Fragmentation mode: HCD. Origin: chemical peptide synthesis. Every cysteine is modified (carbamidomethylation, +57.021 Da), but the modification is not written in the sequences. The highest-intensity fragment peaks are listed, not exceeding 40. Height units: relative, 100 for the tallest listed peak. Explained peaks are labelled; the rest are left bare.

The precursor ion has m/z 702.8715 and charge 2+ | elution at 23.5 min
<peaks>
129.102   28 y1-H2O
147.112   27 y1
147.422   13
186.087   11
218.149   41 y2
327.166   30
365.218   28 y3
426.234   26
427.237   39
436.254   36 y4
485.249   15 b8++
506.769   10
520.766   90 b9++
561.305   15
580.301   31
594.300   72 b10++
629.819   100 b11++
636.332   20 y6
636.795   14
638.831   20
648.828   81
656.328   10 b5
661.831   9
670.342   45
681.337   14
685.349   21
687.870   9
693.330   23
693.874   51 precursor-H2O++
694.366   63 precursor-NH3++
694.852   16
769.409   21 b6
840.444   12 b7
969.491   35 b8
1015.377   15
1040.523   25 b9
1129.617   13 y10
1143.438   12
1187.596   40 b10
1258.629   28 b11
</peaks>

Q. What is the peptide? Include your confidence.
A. FQRSHLAEAFAK
ID confidence: very strong, 99%

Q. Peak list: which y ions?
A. y1, y2, y3, y4, y6 and y10.

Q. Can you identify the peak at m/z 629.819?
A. The peak at m/z 629.819 is b11++: the first 11 residues (FQRSHLAEAFA), charge 2+.